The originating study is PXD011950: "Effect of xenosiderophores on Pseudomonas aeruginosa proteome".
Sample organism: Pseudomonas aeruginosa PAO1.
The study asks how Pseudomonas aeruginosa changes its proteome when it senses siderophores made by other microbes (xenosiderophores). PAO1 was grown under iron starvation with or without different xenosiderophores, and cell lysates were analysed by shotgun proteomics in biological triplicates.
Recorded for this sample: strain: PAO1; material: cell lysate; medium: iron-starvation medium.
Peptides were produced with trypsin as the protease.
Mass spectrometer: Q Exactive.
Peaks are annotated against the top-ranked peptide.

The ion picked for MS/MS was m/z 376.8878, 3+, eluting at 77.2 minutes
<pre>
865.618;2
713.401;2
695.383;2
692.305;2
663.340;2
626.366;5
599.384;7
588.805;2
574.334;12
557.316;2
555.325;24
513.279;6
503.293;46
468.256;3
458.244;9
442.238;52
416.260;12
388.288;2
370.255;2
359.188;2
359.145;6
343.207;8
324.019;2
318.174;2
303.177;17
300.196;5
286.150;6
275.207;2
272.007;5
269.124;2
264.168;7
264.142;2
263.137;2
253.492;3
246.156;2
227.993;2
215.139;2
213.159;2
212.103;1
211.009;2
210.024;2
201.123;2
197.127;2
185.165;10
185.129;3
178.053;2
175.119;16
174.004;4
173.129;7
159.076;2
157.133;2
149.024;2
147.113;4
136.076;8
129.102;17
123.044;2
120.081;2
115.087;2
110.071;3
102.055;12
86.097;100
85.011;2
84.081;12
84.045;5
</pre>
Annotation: 84.045 (imm(Q-NH3)), 86.097 (imm(L/I)), 157.133 (internal-IA-CO), 159.076 (internal-AS), 173.129 (internal-SL-CO), 175.119 (y(1)+), 185.129 (internal-IA), 201.123 (internal-SL), 286.150 (y(2)-NH3+), 303.177 (y(2)+), 416.260 (y(3)+), 442.238 (b(4)+), 503.293 (y(4)+), 555.325 (b(5)+), 574.334 (y(5)+), 626.366 (b(6)+), 695.383 (b(7)-H2O+), 713.401 (b(7)+)
Sequence: GRLDIASLQR
Match probability: 0.99
PTMs: none
Explained intensity: 63%
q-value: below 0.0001
From protein: PvdJ (pvdJ, Q9I181)
Location: 50-59
Observed mass: 1127.642 Da